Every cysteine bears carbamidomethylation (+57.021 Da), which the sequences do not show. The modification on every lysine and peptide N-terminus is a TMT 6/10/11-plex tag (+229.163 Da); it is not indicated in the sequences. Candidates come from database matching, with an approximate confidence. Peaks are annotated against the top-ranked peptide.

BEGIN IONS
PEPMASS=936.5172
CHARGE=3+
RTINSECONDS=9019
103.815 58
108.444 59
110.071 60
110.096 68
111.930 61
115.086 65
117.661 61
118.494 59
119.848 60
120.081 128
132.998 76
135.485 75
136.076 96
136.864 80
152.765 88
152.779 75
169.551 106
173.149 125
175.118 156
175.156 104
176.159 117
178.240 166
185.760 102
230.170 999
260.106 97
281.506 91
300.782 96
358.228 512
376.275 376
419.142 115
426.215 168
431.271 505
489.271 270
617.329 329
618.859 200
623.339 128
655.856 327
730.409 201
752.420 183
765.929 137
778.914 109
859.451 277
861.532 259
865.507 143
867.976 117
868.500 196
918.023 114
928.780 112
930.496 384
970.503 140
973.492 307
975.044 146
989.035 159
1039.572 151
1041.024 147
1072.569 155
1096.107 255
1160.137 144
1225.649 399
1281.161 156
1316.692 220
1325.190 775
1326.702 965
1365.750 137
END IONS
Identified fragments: y1 +K at 376.275; y5 at 861.532; y5++ at 431.271; y8++ +FLD at 618.859; y9 +E at 1365.750; y13++ at 868.500; y14++ +V at 918.023; y15++ +N at 975.044; y16++ +E at 1039.572; y17++ +L at 1096.107; y18++ +Q at 1160.137; y19++ +M at 1225.649; b1 +Q at 358.228; b2 +M at 489.271; b3 +Q at 617.329; b4 +L at 730.409; b5 +E at 859.451; b6 +N at 973.492; b7 +V at 1072.569; internal MQ at 260.106; imm F at 120.081; tag ion at 230.170
Suggested sequence: QMQLENVSVALEFLDRESIK, 0.99
Modified residues: only the fixed ones | Intensity explained: 48% | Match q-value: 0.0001 | Order not shown by the fragments: S8-L11, F13-D15, R16-I19

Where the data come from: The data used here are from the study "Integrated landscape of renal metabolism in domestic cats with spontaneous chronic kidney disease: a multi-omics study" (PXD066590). Derived from Felis catus. Sample details: material: kidney medulla. enzyme=trypsin. Acquisition was done on Orbitrap Fusion Lumos.